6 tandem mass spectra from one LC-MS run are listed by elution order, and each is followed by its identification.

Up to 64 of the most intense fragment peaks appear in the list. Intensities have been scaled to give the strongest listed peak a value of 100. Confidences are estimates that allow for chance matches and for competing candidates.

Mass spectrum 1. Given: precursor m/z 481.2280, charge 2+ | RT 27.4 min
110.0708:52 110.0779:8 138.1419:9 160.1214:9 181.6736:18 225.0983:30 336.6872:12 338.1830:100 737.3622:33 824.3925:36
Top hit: HSVGGADYR
Estimated confidence: 90%
Other candidates: none
Neutral mass: 960.441 Da
Assignments:
  110.0708 immonium H
  225.0983 b2
  338.1830 y2
  737.3622 y7
  824.3925 y8

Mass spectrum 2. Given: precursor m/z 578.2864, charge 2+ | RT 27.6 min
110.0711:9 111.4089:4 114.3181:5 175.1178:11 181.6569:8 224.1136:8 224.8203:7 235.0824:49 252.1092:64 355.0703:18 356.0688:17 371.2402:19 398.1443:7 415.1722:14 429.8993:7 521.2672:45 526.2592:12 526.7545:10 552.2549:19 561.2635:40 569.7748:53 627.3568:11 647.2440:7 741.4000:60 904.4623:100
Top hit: NHYNQQPVR
Estimated confidence: 99%
Other candidates: none
Neutral mass: 1154.558 Da
Assignments:
  110.0711 immonium H
  175.1178 y1
  224.1136 a2
  235.0824 b2-NH3
  252.1092 b2
  371.2402 y3
  398.1443 b3-NH3
  415.1722 b3
  521.2672 y8^2
  569.7748 precursor-NH3^2
  627.3568 y5
  741.4000 y6
  904.4623 y7

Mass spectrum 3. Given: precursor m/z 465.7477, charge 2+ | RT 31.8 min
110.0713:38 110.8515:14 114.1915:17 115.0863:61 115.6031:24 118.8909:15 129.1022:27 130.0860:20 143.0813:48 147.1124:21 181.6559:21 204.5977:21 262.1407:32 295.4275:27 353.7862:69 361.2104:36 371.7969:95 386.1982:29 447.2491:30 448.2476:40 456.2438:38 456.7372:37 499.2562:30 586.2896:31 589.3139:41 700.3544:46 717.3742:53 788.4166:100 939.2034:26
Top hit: AAAQEVVDK
Estimated confidence: 99%
Other candidates: none
Neutral mass: 929.481 Da
Assignments:
  115.0863 a2
  129.1022 y1-H2O
  130.0860 y1-NH3
  143.0813 b2
  147.1124 y1
  262.1407 y2
  361.2104 y3
  386.1982 y7-NH3^2
  456.2438 int QEVV
  456.7372 precursor-H2O^2
  589.3139 y5
  700.3544 y6-NH3
  717.3742 y6
  788.4166 y7

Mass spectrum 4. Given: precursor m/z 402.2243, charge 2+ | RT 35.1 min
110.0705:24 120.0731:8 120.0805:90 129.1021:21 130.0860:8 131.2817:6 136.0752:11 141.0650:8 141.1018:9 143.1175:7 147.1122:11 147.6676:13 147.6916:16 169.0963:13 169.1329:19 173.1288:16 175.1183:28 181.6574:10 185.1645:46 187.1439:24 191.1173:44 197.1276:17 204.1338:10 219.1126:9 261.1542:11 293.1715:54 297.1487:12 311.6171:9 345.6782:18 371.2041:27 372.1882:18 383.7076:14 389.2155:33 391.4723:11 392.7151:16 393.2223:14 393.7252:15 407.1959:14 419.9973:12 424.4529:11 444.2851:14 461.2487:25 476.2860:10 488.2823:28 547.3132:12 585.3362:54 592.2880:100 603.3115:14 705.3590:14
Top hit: FAPVQGGK
Estimated confidence: 99%
Other candidates: none
Neutral mass: 802.434 Da
Assignments:
  120.0805 immonium F
  129.1021 y1-H2O
  130.0860 y1-NH3
  147.1122 y1
  191.1173 a2
  204.1338 y2
  219.1126 b2
  261.1542 y3
  293.1715 y6^2
  371.2041 y4-H2O
  372.1882 y4-NH3
  389.2155 y4
  393.2223 precursor-H2O^2
  488.2823 y5
  585.3362 y6

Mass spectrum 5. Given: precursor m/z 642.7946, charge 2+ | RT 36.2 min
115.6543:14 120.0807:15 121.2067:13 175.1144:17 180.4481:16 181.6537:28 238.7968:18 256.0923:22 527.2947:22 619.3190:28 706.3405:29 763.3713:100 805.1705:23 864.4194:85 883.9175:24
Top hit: ASDFTGSATSNAR
Estimated confidence: 90%
Other candidates: none
Neutral mass: 1283.575 Da
Assignments:
  120.0807 immonium F
  256.0923 b3-H2O
  619.3190 y6
  706.3405 y7
  763.3713 y8
  864.4194 y9

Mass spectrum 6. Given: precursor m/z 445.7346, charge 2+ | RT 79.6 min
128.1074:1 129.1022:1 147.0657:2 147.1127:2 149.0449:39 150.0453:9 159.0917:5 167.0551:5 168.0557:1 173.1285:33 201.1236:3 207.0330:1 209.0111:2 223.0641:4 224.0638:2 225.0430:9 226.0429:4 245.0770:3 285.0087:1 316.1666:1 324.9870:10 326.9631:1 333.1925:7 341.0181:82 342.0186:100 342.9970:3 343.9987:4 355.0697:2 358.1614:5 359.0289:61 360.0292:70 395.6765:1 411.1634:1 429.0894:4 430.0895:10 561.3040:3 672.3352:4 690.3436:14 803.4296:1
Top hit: SLEDLWK
Estimated confidence: 90%
Other candidates: none
Neutral mass: 889.455 Da
Assignments:
  129.1022 y1-H2O
  147.1127 y1
  159.0917 immonium W
  173.1285 a2
  201.1236 b2
  316.1666 y2-NH3
  333.1925 y2
  561.3040 y4
  672.3352 y5-H2O
  690.3436 y5
  803.4296 y6

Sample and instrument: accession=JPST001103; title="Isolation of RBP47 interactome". The specimen is from Arabidopsis thaliana. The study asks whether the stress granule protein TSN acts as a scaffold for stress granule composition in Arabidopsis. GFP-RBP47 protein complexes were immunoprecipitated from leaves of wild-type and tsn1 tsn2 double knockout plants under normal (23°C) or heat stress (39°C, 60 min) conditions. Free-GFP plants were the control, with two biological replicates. Recorded for this sample: material: leaf; extract: anti-GFP immunoprecipitate, on-bead tryptic digest. Enzyme used for proteolysis: trypsin. Mass spectrometer: LTQ Orbitrap.